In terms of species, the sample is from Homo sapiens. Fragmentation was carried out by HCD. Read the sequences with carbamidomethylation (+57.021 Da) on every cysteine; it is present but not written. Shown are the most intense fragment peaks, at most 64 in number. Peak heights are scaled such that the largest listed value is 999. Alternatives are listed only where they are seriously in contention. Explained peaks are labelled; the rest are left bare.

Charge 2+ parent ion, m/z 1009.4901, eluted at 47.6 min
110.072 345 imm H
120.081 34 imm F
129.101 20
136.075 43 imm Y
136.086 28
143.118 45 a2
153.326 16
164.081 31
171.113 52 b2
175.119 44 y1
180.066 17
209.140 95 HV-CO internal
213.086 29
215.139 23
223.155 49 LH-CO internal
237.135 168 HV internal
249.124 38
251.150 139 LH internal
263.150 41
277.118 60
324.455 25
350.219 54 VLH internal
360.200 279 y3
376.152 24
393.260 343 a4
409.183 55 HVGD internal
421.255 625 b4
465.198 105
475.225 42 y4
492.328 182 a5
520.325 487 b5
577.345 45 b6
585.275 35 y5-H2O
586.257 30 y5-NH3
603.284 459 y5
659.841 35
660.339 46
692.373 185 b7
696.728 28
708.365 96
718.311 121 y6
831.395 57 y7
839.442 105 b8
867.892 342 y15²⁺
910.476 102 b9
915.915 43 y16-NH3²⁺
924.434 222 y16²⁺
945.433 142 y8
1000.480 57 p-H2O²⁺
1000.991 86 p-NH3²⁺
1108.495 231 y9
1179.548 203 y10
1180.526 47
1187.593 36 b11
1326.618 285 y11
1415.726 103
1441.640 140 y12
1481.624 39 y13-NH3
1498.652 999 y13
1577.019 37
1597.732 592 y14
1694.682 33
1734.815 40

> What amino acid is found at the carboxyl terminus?
That is arginine (R).

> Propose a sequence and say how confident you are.
AVLHVGDFAYNLDQDNAR
Probability correct: 99%

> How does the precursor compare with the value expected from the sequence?
The computed m/z is 1009.4900; the error is therefore +0.1 ppm.

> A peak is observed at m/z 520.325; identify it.
m/z 520.325: b5, the first 5 residues (AVLHV), charge 1+.

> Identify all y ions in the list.
y1, y3, y4, y5, y6, y7, y8, y9, y10, y11, y12, y13, y14, y15 and y16.

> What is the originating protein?
Acid phosphatase type 7 (ACP7, Q6ZNF0), residues 164 to 181.